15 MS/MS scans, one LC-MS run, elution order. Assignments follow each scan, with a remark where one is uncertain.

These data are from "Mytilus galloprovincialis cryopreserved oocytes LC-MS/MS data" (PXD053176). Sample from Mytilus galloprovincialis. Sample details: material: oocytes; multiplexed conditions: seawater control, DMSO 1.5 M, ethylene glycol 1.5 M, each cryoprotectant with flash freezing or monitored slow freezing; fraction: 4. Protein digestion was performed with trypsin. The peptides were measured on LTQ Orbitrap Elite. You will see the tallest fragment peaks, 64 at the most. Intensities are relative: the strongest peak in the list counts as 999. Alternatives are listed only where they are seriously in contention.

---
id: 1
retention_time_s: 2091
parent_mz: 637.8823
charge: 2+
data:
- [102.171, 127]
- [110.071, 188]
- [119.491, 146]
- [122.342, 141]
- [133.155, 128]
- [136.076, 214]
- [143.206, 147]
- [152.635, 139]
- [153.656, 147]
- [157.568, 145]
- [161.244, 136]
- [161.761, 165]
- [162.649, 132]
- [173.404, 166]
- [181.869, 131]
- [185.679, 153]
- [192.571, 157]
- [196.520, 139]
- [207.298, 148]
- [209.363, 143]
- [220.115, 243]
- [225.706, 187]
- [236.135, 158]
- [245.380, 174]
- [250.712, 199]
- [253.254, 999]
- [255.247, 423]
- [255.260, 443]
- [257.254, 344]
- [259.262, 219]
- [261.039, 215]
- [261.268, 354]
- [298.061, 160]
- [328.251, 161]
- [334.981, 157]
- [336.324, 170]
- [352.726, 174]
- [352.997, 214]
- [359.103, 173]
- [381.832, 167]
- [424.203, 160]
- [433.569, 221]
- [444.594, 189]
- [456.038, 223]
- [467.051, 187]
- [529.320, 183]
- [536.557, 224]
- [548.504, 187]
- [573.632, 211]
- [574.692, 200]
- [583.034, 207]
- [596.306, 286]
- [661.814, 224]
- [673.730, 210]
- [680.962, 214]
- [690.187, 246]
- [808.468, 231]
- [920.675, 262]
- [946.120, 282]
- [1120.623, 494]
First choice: none found

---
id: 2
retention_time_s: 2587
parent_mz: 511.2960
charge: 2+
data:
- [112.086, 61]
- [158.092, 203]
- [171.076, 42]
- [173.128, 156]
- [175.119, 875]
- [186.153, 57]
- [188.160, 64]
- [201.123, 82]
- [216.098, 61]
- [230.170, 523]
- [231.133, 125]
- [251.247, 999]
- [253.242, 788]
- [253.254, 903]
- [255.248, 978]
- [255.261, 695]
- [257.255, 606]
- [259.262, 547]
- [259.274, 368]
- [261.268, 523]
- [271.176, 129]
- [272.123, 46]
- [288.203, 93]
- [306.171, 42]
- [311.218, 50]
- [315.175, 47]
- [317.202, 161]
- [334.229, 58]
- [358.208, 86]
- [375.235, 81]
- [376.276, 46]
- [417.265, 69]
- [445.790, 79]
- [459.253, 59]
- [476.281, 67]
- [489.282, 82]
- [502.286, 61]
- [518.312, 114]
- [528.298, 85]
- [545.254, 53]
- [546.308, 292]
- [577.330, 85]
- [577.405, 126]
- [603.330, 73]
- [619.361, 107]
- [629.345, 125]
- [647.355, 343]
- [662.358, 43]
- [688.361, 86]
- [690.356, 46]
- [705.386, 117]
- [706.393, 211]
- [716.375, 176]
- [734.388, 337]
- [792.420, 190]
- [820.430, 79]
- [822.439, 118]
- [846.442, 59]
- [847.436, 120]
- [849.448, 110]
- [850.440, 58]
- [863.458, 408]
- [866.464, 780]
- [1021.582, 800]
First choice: (tmt)-SQTTSLR
Confidence in the match: probable
Elemental formula: C39[13C]4H77N12[15N]O15; Monoisotopic mass: 1020.5767 Da; Organism: Mytilus galloprovincialis
Ion assignments:
y1	175.119
y2	288.203
y3	375.235
y4	476.281
y5	577.330
y6	705.386
b1	317.202
b3	546.308
b4	647.355
b5	734.388
y1-NH3	158.092
y2-NH3	271.176
y3-NH3	358.208
y4-NH3	459.253
y6-NH3	688.361
b3-H2O	528.298
b4-H2O	629.345
b5-H2O	716.375
a2	417.265
a3	518.312
a4	619.361
a5	706.393
p-H2O^2+	502.286
p	1021.582
Imm-R-NH3	112.086
tag ion	230.170

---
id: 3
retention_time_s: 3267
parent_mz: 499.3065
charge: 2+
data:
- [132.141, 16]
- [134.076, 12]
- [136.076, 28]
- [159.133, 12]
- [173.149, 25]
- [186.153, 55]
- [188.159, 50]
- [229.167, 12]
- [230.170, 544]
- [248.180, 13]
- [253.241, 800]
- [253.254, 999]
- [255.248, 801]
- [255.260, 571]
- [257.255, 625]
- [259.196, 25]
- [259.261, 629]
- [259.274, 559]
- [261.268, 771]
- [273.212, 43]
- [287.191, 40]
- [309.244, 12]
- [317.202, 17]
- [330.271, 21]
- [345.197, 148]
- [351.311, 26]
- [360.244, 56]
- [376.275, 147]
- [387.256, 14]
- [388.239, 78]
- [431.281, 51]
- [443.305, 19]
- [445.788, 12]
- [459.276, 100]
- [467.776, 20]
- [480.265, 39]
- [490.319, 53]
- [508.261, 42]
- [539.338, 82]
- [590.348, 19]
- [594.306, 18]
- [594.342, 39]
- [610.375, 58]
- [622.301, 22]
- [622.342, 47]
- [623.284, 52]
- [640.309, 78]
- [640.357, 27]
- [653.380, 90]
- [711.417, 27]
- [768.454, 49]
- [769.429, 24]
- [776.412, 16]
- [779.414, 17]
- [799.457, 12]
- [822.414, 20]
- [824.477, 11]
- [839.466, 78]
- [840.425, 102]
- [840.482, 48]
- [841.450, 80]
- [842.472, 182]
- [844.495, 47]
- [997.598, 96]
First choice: unknown

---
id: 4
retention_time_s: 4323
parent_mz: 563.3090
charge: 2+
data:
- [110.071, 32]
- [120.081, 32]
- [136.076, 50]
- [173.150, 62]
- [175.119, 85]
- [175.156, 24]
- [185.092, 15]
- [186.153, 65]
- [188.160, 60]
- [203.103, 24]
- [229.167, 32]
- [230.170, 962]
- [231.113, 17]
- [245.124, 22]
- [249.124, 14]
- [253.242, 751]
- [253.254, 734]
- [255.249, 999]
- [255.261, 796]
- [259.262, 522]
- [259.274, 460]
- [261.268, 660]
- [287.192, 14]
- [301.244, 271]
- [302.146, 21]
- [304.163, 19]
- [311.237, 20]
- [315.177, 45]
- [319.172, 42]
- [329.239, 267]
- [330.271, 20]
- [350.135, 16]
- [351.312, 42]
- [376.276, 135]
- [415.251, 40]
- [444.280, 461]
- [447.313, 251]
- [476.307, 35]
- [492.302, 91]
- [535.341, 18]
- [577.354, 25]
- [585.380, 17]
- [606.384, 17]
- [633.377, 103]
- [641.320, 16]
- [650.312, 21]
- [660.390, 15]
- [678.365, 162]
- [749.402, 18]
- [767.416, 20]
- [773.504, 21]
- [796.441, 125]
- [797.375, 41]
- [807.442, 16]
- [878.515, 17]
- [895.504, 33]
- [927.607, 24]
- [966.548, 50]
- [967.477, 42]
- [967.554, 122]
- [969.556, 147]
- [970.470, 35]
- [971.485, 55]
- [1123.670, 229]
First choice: (tmt)-VFTTEGSR
Confidence in the match: possible
Ion assignments:
y1	175.119
y3	319.172
y6	650.312
y7	797.375
b1	329.239
b2	476.307
b3	577.354
b5	807.442
y2-NH3	245.124
y3-NH3	302.146
b4-H2O	660.390
a1	301.244
Imm-F	120.081
tag ion	230.170

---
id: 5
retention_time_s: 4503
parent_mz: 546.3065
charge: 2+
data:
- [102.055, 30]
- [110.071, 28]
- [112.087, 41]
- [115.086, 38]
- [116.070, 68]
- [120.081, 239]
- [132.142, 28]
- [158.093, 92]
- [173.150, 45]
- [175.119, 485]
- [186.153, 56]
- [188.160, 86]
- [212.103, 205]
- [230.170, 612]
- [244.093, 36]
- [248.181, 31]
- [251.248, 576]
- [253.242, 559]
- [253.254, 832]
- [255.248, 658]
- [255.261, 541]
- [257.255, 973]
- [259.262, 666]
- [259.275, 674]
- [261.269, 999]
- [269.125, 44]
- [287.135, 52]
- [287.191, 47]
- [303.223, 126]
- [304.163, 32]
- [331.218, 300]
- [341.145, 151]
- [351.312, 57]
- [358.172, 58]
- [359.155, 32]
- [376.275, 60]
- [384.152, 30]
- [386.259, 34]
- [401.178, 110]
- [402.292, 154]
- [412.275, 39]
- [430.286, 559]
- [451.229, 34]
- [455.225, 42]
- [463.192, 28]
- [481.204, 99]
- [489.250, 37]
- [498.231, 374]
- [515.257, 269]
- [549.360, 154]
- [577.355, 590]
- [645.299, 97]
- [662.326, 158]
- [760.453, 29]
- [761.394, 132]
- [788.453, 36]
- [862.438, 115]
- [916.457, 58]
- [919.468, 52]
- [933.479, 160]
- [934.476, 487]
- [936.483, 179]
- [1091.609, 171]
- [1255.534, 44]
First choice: (tmt)-TVFPNER
Confidence in the match: likely
Ion assignments:
y1	175.119
y2	304.163
y4	515.257
y5	662.326
y6	761.394
b1	331.218
b2	430.286
b3	577.355
b5	788.453
y1-NH3	158.093
y2-NH3	287.135
y3-NH3	401.178
y4-NH3	498.231
y5-NH3	645.299
b2-H2O	412.275
a1	303.223
a2	402.292
a3	549.360
a5	760.453
p	1091.609
int PNE	341.145
Imm-E	102.055
Imm-R-NH3	112.087
Imm-F	120.081
tag ion	230.170

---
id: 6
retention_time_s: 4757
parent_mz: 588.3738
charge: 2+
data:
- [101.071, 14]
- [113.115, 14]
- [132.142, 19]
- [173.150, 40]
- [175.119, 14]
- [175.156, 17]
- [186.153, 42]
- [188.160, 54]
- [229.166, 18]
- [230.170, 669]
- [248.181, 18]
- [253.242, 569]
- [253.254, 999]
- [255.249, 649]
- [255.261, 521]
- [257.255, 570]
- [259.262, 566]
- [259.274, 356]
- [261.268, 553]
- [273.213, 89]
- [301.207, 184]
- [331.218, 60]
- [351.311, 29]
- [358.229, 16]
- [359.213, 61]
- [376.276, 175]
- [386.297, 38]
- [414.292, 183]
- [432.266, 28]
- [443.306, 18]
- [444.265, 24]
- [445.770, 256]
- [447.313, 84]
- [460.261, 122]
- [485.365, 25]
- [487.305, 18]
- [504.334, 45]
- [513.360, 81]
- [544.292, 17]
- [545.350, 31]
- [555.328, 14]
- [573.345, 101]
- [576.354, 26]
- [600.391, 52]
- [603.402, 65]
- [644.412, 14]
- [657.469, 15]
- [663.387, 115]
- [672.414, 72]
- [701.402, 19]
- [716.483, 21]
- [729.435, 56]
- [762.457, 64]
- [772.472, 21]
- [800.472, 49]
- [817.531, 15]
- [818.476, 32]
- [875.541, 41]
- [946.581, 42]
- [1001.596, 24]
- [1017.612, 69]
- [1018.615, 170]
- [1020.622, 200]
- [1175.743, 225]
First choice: (tmt)-ALVSEAK(tmt)
Confidence in the match: probable
Elemental formula: C47[13C]8H96N10[15N]2O15; Monoisotopic mass: 1174.7327 Da
Ion assignments:
y1	376.276
y2	447.313
y3	576.354
y4	663.387
y5	762.457
y6	875.541
b1	301.207
b2	414.292
b3	513.360
b4	600.391
b5	729.435
b6	800.472
a1	273.213
a2	386.297
a3	485.365
a6	772.472
p	1175.743
tag ion	230.170

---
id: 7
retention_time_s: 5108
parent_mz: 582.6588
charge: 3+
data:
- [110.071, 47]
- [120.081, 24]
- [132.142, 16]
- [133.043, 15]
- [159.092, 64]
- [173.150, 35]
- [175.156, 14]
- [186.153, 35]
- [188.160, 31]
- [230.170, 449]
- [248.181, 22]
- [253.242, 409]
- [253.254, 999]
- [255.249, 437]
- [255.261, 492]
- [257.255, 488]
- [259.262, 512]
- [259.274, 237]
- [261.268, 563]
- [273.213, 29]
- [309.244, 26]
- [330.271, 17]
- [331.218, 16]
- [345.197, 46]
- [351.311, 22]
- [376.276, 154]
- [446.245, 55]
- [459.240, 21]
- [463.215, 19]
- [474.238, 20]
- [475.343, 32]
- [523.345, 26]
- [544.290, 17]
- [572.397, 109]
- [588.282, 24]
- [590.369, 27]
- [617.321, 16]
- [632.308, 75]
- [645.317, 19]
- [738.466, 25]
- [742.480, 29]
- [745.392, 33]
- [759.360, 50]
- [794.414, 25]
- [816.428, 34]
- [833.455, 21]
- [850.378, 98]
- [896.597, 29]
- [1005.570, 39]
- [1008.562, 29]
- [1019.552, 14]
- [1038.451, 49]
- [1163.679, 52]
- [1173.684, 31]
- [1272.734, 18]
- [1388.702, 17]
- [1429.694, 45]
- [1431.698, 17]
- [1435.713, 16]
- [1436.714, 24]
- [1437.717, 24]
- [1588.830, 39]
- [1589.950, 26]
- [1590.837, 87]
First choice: (tmt)-DEGGFDYK(tmt)K(tmt)
Confidence in the match: possible
Ion assignments:
y1	376.276
y3	896.597
y7	1272.734
b1	345.197
b2	474.238
b4	588.282
b6	850.378
a2	446.245
Imm-F	120.081
tag ion	230.170
Further peaks fit a co-eluting peptide: (tmt)-TDADLAK(tmt)PVK(tmt) (3+), giving y2 475.343, y3 572.397, b4 632.308, b5 745.392, b6 816.428, b7 1173.684

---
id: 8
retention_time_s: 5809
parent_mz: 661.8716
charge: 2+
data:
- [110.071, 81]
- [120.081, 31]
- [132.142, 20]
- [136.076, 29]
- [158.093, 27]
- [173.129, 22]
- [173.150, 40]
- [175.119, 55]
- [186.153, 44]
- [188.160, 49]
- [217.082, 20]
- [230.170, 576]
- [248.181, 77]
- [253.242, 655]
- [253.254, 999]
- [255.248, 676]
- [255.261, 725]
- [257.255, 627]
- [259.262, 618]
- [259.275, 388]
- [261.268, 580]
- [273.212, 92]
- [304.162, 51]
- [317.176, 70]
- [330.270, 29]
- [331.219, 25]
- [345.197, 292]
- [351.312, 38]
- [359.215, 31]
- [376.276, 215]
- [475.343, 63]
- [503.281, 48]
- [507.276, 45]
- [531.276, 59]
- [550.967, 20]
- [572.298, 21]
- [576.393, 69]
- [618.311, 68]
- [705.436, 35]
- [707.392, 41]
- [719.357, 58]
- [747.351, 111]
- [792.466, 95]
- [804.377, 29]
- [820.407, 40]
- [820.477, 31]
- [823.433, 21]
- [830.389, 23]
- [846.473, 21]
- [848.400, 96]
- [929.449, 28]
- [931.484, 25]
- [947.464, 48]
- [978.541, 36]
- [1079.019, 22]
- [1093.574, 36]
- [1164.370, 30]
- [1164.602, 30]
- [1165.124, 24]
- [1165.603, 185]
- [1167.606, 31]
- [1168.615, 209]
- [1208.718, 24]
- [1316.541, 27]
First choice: (tmt)-DWSETVK(tmt)
Confidence in the match: probable
Elemental formula: C54[13C]8H97N11[15N]2O18; Monoisotopic mass: 1321.7284 Da; Organism: Mytilus galloprovincialis
Ion assignments:
y1	376.276
y2	475.343
y3	576.393
y4	705.436
y5	792.466
y6	978.541
b1	345.197
b2	531.276
b3	618.311
b4	747.351
b5	848.400
b6	947.464
b5-H2O	830.389
b6-H2O	929.449
a2	503.281
a4	719.357
a5	820.407
tag ion	230.170

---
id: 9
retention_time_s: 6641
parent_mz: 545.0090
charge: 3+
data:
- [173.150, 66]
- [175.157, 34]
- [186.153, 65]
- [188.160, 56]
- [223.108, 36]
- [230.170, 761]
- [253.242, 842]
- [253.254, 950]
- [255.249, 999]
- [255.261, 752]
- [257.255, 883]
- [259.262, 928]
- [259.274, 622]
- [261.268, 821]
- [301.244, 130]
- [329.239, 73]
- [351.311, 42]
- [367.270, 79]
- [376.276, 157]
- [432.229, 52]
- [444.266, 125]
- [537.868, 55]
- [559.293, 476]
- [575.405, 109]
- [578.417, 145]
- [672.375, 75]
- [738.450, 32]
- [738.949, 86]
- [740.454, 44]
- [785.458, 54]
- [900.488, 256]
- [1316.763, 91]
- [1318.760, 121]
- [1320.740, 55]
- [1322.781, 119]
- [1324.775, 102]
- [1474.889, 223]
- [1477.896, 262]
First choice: (tmt)-VDDILDK(tmt)K(tmt)
Confidence in the match: probable
Elemental formula: C65[13C]12H132N13[15N]3O21; Monoisotopic mass: 1632.0067 Da; Organism: Mytilus galloprovincialis
Ion assignments:
y1	376.276
y2^2+	367.270
y5^2+	537.868
b1	329.239
b2	444.266
b3	559.293
b4	672.375
b5	785.458
b6	900.488
a1	301.244
tag ion	230.170

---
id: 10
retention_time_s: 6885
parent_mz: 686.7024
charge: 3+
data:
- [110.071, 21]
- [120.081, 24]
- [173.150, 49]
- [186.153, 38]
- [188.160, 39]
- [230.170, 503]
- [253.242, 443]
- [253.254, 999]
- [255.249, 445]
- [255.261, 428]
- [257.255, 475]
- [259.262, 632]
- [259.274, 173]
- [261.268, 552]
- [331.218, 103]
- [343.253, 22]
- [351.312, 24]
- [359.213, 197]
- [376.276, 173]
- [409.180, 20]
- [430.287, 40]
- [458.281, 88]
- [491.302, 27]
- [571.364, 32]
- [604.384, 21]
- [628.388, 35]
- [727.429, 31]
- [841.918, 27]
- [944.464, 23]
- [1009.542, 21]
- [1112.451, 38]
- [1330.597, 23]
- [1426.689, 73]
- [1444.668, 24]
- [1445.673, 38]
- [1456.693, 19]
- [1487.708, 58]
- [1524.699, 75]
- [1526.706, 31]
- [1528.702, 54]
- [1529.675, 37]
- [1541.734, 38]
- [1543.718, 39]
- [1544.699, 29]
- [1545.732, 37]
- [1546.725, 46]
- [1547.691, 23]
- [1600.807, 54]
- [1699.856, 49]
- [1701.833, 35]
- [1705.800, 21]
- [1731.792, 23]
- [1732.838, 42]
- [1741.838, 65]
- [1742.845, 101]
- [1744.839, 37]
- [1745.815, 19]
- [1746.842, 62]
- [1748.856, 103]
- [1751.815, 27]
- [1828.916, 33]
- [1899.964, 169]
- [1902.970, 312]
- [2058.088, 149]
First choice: none found

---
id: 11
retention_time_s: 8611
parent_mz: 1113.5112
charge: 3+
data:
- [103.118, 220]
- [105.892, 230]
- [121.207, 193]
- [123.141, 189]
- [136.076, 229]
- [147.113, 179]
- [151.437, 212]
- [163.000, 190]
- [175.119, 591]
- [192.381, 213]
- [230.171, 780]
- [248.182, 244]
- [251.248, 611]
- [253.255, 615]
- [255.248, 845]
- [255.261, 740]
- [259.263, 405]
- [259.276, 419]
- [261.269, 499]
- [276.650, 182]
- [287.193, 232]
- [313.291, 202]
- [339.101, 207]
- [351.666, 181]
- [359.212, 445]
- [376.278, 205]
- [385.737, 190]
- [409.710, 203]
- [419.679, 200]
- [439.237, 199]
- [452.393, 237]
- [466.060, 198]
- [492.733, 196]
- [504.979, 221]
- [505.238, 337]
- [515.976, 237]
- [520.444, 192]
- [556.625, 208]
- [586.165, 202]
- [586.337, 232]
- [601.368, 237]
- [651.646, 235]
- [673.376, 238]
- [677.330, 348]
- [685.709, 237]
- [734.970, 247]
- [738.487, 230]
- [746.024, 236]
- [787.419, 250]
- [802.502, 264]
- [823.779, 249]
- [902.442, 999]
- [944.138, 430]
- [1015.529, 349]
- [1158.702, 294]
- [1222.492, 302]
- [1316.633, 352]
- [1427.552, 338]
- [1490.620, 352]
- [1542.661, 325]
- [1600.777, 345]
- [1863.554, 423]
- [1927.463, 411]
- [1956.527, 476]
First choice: (tmt)-ELNSNDLTEVYEQSQM(ox)VSFC(cam)VDNSER
Confidence in the match: probable
Elemental formula: C135[13C]4H217N36[15N]O54S2; Monoisotopic mass: 3337.4918 Da; Organism: Mytilus galloprovincialis
Ion assignments:
y1	175.119
y4	505.238
b1	359.212
b3	586.337
b4	673.376
b5	787.419
b6	902.442
b7	1015.529
Imm-Y	136.076
tag ion	230.171

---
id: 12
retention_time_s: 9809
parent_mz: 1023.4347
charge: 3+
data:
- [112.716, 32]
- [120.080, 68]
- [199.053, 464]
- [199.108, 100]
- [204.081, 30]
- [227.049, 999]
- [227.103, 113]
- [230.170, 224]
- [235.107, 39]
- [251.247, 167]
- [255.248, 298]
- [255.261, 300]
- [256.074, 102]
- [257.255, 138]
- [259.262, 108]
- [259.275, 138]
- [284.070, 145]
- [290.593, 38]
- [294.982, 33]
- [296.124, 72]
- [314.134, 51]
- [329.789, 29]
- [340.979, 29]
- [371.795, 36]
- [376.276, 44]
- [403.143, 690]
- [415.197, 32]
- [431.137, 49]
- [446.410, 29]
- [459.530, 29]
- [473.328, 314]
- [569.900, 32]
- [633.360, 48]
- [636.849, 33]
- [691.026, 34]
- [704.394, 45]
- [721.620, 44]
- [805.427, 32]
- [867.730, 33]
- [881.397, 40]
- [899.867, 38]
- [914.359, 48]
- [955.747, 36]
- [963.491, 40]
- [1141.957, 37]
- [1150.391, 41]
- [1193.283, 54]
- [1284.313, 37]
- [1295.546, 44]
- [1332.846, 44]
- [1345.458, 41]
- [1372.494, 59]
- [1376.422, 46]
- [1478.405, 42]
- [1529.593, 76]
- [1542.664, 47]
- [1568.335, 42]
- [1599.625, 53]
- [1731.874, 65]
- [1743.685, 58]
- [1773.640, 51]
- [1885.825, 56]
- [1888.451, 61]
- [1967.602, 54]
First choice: unknown

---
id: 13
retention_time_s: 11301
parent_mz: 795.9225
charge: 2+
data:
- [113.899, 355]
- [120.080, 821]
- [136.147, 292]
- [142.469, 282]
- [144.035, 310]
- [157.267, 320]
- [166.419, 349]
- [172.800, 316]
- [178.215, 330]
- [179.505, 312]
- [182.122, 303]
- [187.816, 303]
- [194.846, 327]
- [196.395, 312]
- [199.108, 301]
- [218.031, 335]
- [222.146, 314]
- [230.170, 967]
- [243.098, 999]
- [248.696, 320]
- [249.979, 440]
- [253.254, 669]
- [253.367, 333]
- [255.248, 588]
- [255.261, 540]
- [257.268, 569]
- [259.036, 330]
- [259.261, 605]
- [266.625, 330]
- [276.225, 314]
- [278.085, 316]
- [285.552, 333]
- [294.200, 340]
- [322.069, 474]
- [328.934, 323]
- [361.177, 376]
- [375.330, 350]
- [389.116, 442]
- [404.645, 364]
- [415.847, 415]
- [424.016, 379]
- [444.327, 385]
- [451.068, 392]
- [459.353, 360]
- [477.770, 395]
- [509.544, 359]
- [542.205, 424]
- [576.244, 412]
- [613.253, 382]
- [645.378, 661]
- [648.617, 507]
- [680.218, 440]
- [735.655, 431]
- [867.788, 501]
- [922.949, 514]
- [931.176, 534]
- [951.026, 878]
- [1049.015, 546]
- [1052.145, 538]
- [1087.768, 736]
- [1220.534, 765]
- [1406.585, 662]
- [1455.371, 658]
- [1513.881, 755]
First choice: (ac)-AEFWLVSAPGDK(tmt)
Confidence in the match: unlikely
Ion assignments:
y4	645.378
b2	243.098
b4	576.244
Imm-F	120.080
tag ion	230.170

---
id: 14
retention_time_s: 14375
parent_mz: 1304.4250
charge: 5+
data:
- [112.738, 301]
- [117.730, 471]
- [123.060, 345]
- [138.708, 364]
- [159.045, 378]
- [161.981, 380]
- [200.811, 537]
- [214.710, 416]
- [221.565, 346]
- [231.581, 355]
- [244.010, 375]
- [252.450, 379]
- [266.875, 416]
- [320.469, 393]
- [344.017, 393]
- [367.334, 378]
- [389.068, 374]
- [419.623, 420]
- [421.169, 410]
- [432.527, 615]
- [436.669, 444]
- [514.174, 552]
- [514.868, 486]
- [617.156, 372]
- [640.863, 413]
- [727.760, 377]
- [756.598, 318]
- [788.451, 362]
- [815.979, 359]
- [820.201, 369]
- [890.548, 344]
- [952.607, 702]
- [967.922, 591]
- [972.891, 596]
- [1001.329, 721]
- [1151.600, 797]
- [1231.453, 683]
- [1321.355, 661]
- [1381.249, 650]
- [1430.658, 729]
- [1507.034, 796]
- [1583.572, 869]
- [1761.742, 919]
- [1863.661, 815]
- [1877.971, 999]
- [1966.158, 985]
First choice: no reliable match

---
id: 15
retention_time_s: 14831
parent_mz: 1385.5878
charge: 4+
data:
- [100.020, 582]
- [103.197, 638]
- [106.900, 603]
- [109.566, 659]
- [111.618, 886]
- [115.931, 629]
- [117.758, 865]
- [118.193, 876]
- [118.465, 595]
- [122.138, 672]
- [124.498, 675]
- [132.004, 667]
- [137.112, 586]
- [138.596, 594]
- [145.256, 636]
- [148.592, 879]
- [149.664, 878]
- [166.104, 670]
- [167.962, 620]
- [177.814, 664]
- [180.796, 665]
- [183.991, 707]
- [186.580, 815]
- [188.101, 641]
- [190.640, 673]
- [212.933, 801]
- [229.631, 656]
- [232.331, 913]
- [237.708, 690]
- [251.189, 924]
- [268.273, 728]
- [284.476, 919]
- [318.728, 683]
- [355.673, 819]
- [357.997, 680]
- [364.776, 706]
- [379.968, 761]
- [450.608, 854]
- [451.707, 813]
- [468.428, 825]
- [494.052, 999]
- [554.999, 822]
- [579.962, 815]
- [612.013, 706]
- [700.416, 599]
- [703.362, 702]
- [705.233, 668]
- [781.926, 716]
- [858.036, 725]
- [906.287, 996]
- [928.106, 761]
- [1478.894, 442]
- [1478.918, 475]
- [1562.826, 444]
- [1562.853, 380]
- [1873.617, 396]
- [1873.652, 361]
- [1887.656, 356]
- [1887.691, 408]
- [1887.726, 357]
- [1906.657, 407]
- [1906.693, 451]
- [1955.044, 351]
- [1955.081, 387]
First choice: not identified